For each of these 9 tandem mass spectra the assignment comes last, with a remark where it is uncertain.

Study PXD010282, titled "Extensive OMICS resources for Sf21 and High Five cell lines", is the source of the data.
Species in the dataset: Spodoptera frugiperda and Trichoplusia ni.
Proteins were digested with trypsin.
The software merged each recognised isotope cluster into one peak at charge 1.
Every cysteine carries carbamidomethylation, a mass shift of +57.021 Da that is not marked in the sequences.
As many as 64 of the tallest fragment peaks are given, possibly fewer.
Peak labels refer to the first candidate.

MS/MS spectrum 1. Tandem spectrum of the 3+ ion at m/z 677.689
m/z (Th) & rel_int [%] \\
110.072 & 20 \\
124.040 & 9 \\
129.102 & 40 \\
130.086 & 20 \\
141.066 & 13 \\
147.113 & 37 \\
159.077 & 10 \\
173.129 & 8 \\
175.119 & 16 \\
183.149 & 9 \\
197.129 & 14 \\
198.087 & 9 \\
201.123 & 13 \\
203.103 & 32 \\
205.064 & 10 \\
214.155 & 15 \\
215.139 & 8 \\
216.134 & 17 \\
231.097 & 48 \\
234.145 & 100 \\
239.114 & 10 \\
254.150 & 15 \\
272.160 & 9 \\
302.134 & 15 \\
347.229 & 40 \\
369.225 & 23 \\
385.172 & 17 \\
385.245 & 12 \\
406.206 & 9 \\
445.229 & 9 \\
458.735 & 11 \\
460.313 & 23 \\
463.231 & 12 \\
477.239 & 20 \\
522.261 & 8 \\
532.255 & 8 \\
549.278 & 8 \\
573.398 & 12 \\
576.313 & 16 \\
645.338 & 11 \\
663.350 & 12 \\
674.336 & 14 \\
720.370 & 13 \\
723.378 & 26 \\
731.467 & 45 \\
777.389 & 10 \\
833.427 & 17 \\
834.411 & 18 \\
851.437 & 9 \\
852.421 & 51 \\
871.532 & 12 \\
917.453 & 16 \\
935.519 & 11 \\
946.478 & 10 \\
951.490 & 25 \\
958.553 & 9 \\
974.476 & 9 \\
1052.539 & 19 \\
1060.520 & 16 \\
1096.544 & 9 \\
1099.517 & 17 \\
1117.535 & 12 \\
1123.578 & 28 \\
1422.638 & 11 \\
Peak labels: y1 +K 147.113, y2 +S 234.145, y3 +I 347.229, y4 +L 460.313, y5 +L 573.398, y7 +GT 731.467, y9 +GM[+15.9949] 935.519, b9 851.437, b12 +TGS 1096.544, y1-H2O 129.102, y1-NH3 130.086, y2-H2O 216.134, y10-CH4SO 958.553, b4-NH3 463.231, b5-H2O 549.278, b6-NH3 663.350, b7-NH3 720.370, b8-NH3 777.389, b9-H2O 833.427, b9-NH3 834.411, a2 214.155, int(GTL-H2O) 254.150, int(GTL) 272.160, int(GTLL) 385.245, immonium H 110.072
What it could be:
- QLTHSLGGGTGSGM[+15.9949]GTLLISK [0.55]
- QLTHSLGGGTGSGM[+15.9949]GTLLLSK [0.35]

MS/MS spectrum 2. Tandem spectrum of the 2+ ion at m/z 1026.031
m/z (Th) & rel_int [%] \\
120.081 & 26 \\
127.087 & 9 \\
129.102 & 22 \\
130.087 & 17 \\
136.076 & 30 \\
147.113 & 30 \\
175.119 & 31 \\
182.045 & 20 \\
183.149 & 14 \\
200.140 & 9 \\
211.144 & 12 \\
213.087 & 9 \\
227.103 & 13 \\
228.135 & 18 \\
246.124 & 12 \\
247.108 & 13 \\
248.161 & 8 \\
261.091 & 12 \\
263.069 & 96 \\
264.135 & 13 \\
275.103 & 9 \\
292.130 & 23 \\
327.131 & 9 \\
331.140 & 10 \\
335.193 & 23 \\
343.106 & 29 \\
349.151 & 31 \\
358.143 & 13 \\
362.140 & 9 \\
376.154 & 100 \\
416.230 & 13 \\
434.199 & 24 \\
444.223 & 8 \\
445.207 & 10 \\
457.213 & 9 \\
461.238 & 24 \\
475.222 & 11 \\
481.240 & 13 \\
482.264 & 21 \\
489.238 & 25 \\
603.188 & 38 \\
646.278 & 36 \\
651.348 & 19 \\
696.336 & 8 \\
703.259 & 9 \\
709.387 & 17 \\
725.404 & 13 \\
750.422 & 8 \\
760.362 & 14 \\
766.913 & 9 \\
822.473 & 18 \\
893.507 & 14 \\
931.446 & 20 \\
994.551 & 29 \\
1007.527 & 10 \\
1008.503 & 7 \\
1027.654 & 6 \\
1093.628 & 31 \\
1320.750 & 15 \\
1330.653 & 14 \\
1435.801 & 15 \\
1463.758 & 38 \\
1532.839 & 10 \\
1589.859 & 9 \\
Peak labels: y1 +K 147.113, y4 +YNG 481.240, y6 +GI 651.348, y7 +V 750.422, y14 1463.758, b2 +N[+0.9840]M[+15.9949] 263.069, b3 +I 376.154, b4 +I 489.238, y1-H2O 129.102, y1-NH3 130.087, b3-H2O 358.143, int(VPEM) 457.213, immonium Y 136.076
What it could be:
- N[+0.9840]M[+15.9949]IIVPEMVGSIVGIYNGK [0.90]
Cleavages seen: 8 of 18; Order not shown by the fragments: N1-M2, P6-I12, G14-I15, Y16-G18

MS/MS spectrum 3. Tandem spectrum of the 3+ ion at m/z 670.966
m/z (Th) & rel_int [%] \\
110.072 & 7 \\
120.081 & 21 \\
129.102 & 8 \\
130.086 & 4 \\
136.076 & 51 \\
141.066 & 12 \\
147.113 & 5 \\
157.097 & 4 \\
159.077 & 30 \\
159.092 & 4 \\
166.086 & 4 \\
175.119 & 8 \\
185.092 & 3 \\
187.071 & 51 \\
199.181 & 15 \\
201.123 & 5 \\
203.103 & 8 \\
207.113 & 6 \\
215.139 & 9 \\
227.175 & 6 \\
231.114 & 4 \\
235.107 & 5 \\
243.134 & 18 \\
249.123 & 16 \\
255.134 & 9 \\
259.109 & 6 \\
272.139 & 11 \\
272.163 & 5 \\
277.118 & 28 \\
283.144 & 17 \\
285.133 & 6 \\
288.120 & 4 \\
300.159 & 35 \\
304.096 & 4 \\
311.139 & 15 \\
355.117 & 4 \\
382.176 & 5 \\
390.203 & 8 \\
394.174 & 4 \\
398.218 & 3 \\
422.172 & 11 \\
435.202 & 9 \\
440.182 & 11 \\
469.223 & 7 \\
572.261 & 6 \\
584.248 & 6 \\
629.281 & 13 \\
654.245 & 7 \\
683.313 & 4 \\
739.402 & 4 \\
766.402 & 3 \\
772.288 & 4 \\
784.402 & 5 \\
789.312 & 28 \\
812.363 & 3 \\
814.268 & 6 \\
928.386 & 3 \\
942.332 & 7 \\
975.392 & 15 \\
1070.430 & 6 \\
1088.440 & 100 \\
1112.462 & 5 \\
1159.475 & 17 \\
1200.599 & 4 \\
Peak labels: y1 +K 147.113, y3 +CQ 435.202, y4 +H 572.261, y5 +G 629.281, y6 +C 789.312, y7 +W 975.392, y8 +P[+15.9949] 1088.440, y9 +A 1159.475, b2 +DA 187.071, b3 +L 300.159, y1-H2O 129.102, y1-NH3 130.086, y6-NH3 772.288, a2 159.077, a3 272.163, int(AP[+15.9949]-CO) 157.097, int(AP[+15.9949]) 185.092, int(LI-CO) 199.181, int(YA-CO) 207.113, int(IE-CO) 215.139, int(LI) 227.175, int(YA) 235.107, int(IE) 243.134, int(EF-CO) 249.123, int(EF-H2O) 259.109, int(EF) 277.118, int(FY-CO) 283.144, int(FY) 311.139, int(CGH) 355.117, int(FYA) 382.176, int(IEF) 390.203, int(EFY-H2O) 422.172, int(EFY) 440.182, int(P[+15.9949]WCGH) 654.245, immonium H 110.072, immonium F 120.081, immonium Y 136.076, immonium W 159.092
What it could be:
- DALIEFYAP[+15.9949]WCGHCQK [0.65]
- DALIEFYAPW[+15.9949]CGHCQK [0.05]

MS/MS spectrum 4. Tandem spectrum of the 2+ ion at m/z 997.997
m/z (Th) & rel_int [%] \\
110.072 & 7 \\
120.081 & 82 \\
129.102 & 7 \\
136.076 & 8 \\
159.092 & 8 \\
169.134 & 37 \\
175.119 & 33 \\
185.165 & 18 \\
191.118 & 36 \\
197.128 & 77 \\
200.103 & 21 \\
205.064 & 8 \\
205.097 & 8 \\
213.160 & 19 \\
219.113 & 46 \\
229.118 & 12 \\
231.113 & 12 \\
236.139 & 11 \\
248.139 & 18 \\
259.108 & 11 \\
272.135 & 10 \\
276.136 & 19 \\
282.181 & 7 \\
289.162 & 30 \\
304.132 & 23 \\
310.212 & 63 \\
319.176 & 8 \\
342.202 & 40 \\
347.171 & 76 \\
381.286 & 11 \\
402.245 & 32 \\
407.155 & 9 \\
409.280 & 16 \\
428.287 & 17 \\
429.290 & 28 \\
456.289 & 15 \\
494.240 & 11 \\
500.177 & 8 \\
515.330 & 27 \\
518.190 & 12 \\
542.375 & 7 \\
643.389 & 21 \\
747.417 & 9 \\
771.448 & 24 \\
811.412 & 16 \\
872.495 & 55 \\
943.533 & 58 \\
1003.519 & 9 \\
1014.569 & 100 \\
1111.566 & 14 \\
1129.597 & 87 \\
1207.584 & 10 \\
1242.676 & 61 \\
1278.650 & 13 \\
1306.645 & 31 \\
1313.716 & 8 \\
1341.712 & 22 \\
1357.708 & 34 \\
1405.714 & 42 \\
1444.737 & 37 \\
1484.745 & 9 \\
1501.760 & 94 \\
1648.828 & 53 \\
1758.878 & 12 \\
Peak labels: y1 +R 175.119, y2 +N 289.162, y3 +L 402.245, y4 +L 515.330, y5 +Q 643.389, y6 +Q 771.448, y7 +T 872.495, y8 +A 943.533, y9 +A 1014.569, y10 +D 1129.597, y11 +L 1242.676, y12 +D 1357.708, y13 +S 1444.737, y14 +G 1501.760, y15 +F 1648.828, b2 +FA 219.113, b3 +Q 347.171, b4 +F 494.240, y2-NH3 272.135, y14-NH3 1484.745, y16-H2O 1758.878, a2 191.118, a3 319.176, int(AQ) 200.103, int(FG) 205.097, int(DL) 229.118, int(QF-CO) 248.139, int(QF) 276.136, int(FGSD) 407.155, immonium F 120.081
What it could be:
- FAQFGSDLDAATQQLLNR [0.99]
Cleavages seen: 16 of 17; Order not shown by the fragments: F1-A2

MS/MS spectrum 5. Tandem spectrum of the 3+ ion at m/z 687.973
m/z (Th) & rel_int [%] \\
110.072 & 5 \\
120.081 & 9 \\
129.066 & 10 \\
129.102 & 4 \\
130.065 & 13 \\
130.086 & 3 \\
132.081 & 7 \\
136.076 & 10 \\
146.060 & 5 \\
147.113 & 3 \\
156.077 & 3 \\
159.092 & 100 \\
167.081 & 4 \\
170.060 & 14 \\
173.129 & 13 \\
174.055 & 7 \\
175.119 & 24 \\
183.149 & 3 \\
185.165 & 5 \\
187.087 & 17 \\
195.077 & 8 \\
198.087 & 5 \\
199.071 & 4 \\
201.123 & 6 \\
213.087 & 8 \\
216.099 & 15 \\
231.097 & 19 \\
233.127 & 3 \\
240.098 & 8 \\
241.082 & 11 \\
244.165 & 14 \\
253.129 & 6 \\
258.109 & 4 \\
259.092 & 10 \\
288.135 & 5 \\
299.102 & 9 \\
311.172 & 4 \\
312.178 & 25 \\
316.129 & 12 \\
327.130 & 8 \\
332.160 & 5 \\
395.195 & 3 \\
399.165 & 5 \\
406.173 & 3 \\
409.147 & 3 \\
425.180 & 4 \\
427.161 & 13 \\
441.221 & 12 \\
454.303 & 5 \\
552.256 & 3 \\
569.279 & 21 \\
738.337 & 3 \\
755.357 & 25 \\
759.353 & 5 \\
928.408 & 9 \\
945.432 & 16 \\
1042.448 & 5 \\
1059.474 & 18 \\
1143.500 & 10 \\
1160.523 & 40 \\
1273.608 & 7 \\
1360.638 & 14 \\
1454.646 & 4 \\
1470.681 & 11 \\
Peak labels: y1 +R 175.119, y2 +H 312.178, y3 +E 441.221, y4 +Q 569.279, y5 +W 755.357, y6 +W[+3.9949] 945.432, y7 +N 1059.474, y8 +T 1160.523, y9 +I 1273.608, y10 +S 1360.638, b2 +EE 259.092, y4-NH3 552.256, y5-NH3 738.337, y6-NH3 928.408, y7-NH3 1042.448, y8-NH3 1143.500, y11-H2O 1470.681, b2-H2O 241.082, b3-H2O 427.161, a2 231.097, int(SI-CO) 173.129, int(QS-H2O) 198.087, int(SI) 201.123, int(QS) 216.099, int(EQ-H2O) 240.098, int(EQ) 258.109, int(EW-CO) 288.135, int(EW) 316.129, int(TNW[+3.9949]) 406.173, immonium H 110.072, immonium W 159.092
What it could be:
- EEWEQSITNW[+3.9949]WQEHR [0.80]
- EEWEQSITNWW[+3.9949]QEHR [0.10]

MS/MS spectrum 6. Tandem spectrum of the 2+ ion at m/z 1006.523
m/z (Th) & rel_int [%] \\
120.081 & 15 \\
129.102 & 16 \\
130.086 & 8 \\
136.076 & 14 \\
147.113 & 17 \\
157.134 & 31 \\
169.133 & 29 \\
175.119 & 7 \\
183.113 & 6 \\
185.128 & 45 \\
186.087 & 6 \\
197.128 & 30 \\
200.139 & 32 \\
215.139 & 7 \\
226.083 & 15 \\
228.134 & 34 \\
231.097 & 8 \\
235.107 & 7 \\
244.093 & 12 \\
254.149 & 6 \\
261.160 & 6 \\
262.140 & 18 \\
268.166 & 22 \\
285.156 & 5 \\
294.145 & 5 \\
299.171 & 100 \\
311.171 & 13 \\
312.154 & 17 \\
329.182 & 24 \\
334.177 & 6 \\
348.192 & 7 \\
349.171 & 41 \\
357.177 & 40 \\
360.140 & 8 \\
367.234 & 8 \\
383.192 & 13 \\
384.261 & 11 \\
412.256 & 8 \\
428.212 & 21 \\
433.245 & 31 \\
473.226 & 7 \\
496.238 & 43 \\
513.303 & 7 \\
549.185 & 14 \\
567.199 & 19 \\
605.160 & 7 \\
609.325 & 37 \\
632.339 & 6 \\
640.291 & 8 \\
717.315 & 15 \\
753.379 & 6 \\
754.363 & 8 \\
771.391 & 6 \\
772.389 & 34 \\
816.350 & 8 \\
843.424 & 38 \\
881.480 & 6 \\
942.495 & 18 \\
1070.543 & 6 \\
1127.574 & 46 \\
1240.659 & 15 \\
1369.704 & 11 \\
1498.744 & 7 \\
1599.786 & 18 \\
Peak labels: y1 +K 147.113, y2 +D 262.140, y3 +S 349.171, y4 +F 496.238, y5 +L 609.325, y6 +Y 772.389, y7 +A 843.424, y8 +V 942.495, y9 +Q 1070.543, y10 +G 1127.574, y11 +L 1240.659, y12 +E 1369.704, y13 +E 1498.744, y14 +T 1599.786, b2 +AL 185.128, b3 +N 299.171, b4 +I 412.256, b5 +T 513.303, b7 +EE 771.391, y1-H2O 129.102, y1-NH3 130.086, b7-H2O 753.379, b7-NH3 754.363, a2 157.134, a4 384.261, int(GQ) 186.087, int(IT-H2O) 197.128, int(LN-CO) 200.139, int(IT) 215.139, int(LN) 228.134, int(TE) 231.097, int(AY) 235.107, int(LF) 261.160, int(GQV) 285.156, int(NIT-H2O) 311.171, int(NIT) 329.182, int(VAY) 334.177, int(AYL) 348.192, int(TEE) 360.140, int(ELGQ) 428.212, int(ITEE) 473.226, immonium F 120.081, immonium Y 136.076
What it could be:
- ALNITEELGQVAYLFSDK at M+1 [0.99]
Cleavages seen: 16 of 17; Order not shown by the fragments: A1-L2

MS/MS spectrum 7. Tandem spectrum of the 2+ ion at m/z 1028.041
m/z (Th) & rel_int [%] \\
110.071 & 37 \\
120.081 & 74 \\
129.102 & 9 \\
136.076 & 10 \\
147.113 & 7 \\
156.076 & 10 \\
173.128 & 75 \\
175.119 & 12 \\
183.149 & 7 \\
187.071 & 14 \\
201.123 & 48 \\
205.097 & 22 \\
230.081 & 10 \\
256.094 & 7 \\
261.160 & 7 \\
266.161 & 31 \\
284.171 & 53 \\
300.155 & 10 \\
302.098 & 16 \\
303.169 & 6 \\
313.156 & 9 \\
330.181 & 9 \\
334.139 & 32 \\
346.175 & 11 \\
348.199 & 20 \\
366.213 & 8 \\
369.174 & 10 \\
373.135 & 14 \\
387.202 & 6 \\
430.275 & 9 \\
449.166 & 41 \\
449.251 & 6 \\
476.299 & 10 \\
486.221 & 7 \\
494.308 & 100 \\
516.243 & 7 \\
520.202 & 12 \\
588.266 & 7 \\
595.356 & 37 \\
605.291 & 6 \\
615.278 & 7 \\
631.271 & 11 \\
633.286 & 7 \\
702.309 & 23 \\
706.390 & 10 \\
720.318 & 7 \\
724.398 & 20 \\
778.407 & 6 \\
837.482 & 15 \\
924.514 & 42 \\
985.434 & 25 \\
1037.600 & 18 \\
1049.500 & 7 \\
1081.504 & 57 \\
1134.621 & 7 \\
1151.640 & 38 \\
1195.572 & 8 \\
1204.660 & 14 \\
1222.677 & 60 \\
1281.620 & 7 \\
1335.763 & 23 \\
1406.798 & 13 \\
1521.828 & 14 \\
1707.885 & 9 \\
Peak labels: y1 +K 147.113, y2 +H 284.171, y4 +PL 494.308, y5 +T 595.356, y6 +E 724.398, y7 +I 837.482, y8 +S 924.514, y9 +L 1037.600, y10 +N 1151.640, y11 +A 1222.677, y12 +L 1335.763, y13 +A 1406.798, y14 +D 1521.828, y16 +GE 1707.885, b2 +SI 201.123, b7 720.318, y1-H2O 129.102, y2-H2O 266.161, y4-H2O 476.299, y6-H2O 706.390, y10-NH3 1134.621, y11-H2O 1204.660, b3-H2O 330.181, b4-H2O 387.202, b5-H2O 516.243, b6-H2O 631.271, b7-H2O 702.309, a2 173.128, int(GE) 187.071, int(FG) 205.097, int(IF) 261.160, int(DAL) 300.155, int(GED) 302.098, int(FGE) 334.139, int(GEDA) 373.135, int(FGED) 449.166, int(TPLH) 449.251, immonium H 110.071, immonium F 120.081
What it could be:
- SIFGEDALANLSIETPLHK [0.99]
Cleavages seen: 15 of 18; Order not shown by the fragments: S1-I2, G4-E5, P16-L17

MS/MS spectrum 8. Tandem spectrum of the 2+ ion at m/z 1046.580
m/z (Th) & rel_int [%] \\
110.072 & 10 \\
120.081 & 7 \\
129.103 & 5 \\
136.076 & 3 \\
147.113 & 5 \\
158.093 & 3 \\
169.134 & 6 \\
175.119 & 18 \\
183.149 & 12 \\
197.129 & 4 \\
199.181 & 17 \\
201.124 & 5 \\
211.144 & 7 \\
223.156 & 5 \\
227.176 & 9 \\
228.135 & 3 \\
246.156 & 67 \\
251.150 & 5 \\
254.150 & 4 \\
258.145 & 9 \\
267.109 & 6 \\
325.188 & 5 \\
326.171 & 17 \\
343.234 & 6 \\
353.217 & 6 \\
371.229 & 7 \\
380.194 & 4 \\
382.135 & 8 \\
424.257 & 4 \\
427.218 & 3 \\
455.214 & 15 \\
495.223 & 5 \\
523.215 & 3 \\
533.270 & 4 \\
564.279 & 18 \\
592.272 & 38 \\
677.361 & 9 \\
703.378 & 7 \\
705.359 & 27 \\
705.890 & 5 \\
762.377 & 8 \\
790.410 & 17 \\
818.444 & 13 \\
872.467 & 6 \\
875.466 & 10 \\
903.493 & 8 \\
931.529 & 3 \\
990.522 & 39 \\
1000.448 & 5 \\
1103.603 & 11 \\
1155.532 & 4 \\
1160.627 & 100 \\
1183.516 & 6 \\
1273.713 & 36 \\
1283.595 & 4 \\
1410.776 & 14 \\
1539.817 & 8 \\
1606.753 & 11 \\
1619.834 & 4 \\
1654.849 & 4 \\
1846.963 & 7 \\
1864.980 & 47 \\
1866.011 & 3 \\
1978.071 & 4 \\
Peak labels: y1 +R 175.119, y2 +A 246.156, y5 +TAD 533.270, y7 +GL 703.378, y8 +S 790.410, y9 +I 903.493, y10 +S 990.522, y11 +I 1103.603, y12 +G 1160.627, y13 +I 1273.713, y14 +H 1410.776, y14++ 705.890, y15 +E 1539.817, y16 +D 1654.849, y18 +PI 1864.980, y19 +I 1978.071, b2 +II 227.176, b7 818.444, b8 +I 931.529, y1-NH3 158.093, y17-H2O++ 875.466, y18-H2O 1846.963, a2 199.181, int(IP-CO) 183.149, int(IS) 201.124, int(IP) 211.144, int(HI-CO) 223.156, int(HI) 251.150, int(GIS) 258.145, int(EH) 267.109, int(PID) 326.171, int(IGIS) 371.229, int(EHI) 380.194, int(DEH) 382.135, int(PIDE) 455.214, int(IDEH) 495.223, int(PIDEH) 592.272, int(PIDEHI) 705.359, immonium H 110.072
What it could be:
- IIPIDEHIGISISGLTADAR at M+1 [0.99]
Cleavages seen: 15 of 19; Order not shown by the fragments: P3-I4, G14-L15, T16-D18

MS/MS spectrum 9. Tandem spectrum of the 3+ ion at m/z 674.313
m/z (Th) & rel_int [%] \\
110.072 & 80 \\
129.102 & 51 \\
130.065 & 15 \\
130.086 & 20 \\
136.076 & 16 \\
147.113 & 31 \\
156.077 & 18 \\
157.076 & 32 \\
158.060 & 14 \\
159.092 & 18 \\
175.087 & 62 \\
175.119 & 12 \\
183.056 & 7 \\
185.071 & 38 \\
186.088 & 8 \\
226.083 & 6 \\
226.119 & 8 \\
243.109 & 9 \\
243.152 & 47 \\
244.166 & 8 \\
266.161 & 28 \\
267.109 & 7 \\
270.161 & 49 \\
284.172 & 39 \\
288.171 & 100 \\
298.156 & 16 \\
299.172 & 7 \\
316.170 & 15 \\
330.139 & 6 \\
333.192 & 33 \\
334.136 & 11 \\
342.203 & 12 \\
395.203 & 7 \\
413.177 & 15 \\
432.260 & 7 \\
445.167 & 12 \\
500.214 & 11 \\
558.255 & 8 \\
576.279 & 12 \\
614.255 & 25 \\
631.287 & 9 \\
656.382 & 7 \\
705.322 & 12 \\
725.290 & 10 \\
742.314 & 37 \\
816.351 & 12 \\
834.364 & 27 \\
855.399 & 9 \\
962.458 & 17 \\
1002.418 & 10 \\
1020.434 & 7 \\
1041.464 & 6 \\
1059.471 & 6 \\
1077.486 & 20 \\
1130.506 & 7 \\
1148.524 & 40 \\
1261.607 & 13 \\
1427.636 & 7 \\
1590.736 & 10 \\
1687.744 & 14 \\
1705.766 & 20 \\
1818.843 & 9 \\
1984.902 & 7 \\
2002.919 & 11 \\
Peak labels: y1 +K 147.113, y2 +H 284.172, y4 +YE 576.279, y5 +E 705.322, y6 +E 834.364, y7 +K 962.458, y8 +D 1077.486, y9 +A 1148.524, y10 +L 1261.607, y13 +SNQ 1590.736, y14 +D 1705.766, y15 +L 1818.843, b2 +W[+15.9949]L 316.170, b9 1059.471, y1-H2O 129.102, y1-NH3 130.086, y2-H2O 266.161, y3-H2O 395.203, y6-H2O 816.351, y9-H2O 1130.506, y14-H2O 1687.744, b2-H2O 298.156, b4-H2O 500.214, b5-H2O 614.255, b6-H2O 742.314, b7-H2O 855.399, b9-H2O 1041.464, b12-H2O 1427.636, a1 175.087, a2 288.171, int(NQ) 243.109, int(EH) 267.109, int(SNQ) 330.139, int(DSNQ) 445.167, immonium H 110.072, immonium Y 136.076, immonium W 159.092
What it could be:
- W[+15.9949]LDSNQLADKEEYEHK [0.90]
Cleavages seen: 12 of 15; Order not shown by the fragments: S4-Q6, Y13-E14